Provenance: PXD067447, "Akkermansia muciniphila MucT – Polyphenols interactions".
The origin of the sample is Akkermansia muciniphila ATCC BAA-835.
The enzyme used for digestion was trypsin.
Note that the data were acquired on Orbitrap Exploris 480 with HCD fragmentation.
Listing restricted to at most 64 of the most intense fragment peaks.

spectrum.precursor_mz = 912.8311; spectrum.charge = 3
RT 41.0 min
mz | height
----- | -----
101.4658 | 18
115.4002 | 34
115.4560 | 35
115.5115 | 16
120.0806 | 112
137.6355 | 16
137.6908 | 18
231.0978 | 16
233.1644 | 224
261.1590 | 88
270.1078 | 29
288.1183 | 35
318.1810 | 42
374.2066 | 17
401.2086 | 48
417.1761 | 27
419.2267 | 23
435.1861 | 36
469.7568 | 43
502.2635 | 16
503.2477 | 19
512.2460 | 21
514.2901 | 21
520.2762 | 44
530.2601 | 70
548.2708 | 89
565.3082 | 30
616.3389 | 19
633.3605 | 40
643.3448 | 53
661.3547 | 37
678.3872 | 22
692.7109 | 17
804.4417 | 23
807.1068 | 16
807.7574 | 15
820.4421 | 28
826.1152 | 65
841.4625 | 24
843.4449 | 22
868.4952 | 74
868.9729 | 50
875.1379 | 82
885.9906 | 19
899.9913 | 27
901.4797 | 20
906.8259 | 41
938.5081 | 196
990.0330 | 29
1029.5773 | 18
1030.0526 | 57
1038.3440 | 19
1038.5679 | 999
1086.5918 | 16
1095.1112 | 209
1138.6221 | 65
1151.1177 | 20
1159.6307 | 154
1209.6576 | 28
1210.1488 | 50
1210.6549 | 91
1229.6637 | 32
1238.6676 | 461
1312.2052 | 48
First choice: LFGTEIPNEKRIEASLPYIYGIGR (confidence 0.99)
Elemental formula: C126H198N32O36
Calculated mass: 2735.4647 Da
Precursor error: +2.5 ppm
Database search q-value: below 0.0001
Order taken from the database: N8-E9, I12-E13, Y20-R24
What each peak is: 120.0806 imm(F); 231.0978 int TE; 233.1644 a2+; 261.1590 b2+; 270.1078 int GTE-H2O; 288.1183 int GTE; 318.1810 b3+; 374.2066 int LPY; 419.2267 b4+; 435.1861 int FGTE; 469.7568 y8++; 520.2762 a5+; 530.2601 b5-H2O+; 548.2708 b5+; 565.3082 y5+; 633.3605 a6+; 643.3448 b11++; 661.3547 b6+; 678.3872 y6+; 804.4417 y14++; 807.1068 y21+++; 826.1152 y22+++; 841.4625 y7+; 843.4449 b15++; 868.4952 y15++; 875.1379 y23+++; 899.9913 b16++; 906.8259 parent-H2O+++; 938.5081 y8+; 990.0330 y17++; 1029.5773 y18-H2O++; 1030.0526 b18++; 1038.5679 y18++; 1086.5918 b19++; 1095.1112 y19++; 1138.6221 y10+; 1151.1177 y20-NH3++; 1159.6307 y20++; 1209.6576 y11+; 1210.1488 y21++; 1210.6549 y21++ iso1; 1229.6637 y22-H2O++; 1238.6676 y22++; 1312.2052 y23++